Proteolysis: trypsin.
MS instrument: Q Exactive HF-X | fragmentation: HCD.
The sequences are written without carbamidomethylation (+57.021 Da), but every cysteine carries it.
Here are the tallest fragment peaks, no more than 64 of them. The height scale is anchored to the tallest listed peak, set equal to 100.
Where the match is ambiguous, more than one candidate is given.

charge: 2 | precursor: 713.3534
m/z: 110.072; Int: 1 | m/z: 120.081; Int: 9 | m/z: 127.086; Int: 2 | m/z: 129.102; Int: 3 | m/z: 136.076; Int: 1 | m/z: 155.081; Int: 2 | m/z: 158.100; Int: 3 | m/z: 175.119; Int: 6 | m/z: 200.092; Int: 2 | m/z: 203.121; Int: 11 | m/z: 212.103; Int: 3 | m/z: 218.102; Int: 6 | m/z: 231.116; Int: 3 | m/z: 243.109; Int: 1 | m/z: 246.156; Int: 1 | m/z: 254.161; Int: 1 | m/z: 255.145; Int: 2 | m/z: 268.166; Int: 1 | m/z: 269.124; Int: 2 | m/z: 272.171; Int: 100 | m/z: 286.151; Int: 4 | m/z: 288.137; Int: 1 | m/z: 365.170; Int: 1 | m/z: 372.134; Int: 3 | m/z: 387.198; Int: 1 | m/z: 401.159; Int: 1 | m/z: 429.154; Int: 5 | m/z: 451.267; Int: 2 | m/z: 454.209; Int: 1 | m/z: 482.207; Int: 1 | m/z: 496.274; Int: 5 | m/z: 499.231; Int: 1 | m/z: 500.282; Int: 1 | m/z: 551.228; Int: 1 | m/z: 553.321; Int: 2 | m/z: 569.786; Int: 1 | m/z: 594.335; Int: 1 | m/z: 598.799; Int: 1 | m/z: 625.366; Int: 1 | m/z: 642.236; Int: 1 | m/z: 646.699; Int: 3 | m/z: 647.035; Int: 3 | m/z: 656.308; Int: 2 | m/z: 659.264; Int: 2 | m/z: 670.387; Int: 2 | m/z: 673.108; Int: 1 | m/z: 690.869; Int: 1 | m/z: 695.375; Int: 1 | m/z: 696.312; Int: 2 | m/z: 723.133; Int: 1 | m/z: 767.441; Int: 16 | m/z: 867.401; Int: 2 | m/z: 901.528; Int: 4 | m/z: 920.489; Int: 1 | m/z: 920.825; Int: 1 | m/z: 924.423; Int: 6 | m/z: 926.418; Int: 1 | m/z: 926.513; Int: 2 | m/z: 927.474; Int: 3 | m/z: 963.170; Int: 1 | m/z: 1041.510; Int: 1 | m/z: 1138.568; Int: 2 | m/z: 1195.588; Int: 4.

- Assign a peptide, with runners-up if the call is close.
  1. MVGPNCPGIIDPR, 99%

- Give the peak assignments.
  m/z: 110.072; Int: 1 [n/a] | m/z: 120.081; Int: 9 [n/a] | m/z: 127.086; Int: 2 [int(GP-CO)] | m/z: 129.102; Int: 3 [n/a] | m/z: 136.076; Int: 1 [n/a] | m/z: 155.081; Int: 2 [int(GP)] | m/z: 158.100; Int: 3 [n/a] | m/z: 175.119; Int: 6 [y(1)] | m/z: 200.092; Int: 2 [n/a] | m/z: 203.121; Int: 11 [a(2)] | m/z: 212.103; Int: 3 [int(PN)] | m/z: 218.102; Int: 6 [n/a] | m/z: 231.116; Int: 3 [b(2)] | m/z: 243.109; Int: 1 [n/a] | m/z: 246.156; Int: 1 [n/a] | m/z: 254.161; Int: 1 [y(2)-H2O] | m/z: 255.145; Int: 2 [y(2)-NH3] | m/z: 268.166; Int: 1 [int(PGI)] | m/z: 269.124; Int: 2 [int(GPN)] | m/z: 272.171; Int: 100 [y(2)] | m/z: 286.151; Int: 4 [n/a] | m/z: 288.137; Int: 1 [b(3)] | m/z: 365.170; Int: 1 [n/a] | m/z: 372.134; Int: 3 [int(PNC)] | m/z: 387.198; Int: 1 [y(3)] | m/z: 401.159; Int: 1 [n/a] | m/z: 429.154; Int: 5 [int(GPNC)] | m/z: 451.267; Int: 2 [n/a] | m/z: 454.209; Int: 1 [n/a] | m/z: 482.207; Int: 1 [b(5)-NH3] | m/z: 496.274; Int: 5 [int(PGIID)] | m/z: 499.231; Int: 1 [b(5)] | m/z: 500.282; Int: 1 [y(4)] | m/z: 551.228; Int: 1 [n/a] | m/z: 553.321; Int: 2 [n/a] | m/z: 569.786; Int: 1 [y(10)++] | m/z: 594.335; Int: 1 [n/a] | m/z: 598.799; Int: 1 [n/a] | m/z: 625.366; Int: 1 [n/a] | m/z: 642.236; Int: 1 [b(6)-NH3] | m/z: 646.699; Int: 3 [n/a] | m/z: 647.035; Int: 3 [n/a] | m/z: 656.308; Int: 2 [n/a] | m/z: 659.264; Int: 2 [b(6)] | m/z: 670.387; Int: 2 [y(6)] | m/z: 673.108; Int: 1 [n/a] | m/z: 690.869; Int: 1 [n/a] | m/z: 695.375; Int: 1 [n/a] | m/z: 696.312; Int: 2 [n/a] | m/z: 723.133; Int: 1 [n/a] | m/z: 767.441; Int: 16 [y(7)] | m/z: 867.401; Int: 2 [n/a] | m/z: 901.528; Int: 4 [n/a] | m/z: 920.489; Int: 1 [n/a] | m/z: 920.825; Int: 1 [n/a] | m/z: 924.423; Int: 6 [n/a] | m/z: 926.418; Int: 1 [b(9)] | m/z: 926.513; Int: 2 [n/a] | m/z: 927.474; Int: 3 [y(8)] | m/z: 963.170; Int: 1 [n/a] | m/z: 1041.510; Int: 1 [y(9)] | m/z: 1138.568; Int: 2 [y(10)] | m/z: 1195.588; Int: 4 [y(11)].

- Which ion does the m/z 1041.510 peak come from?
  The peak at m/z 1041.510 comes from y(9), that is, the last 9 residues (NCPGIIDPR), charge 1+.

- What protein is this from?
  Succinate--CoA ligase [ADP-forming] subunit alpha, mitochondrial (A0A0F7SM56), residues 150 to 162.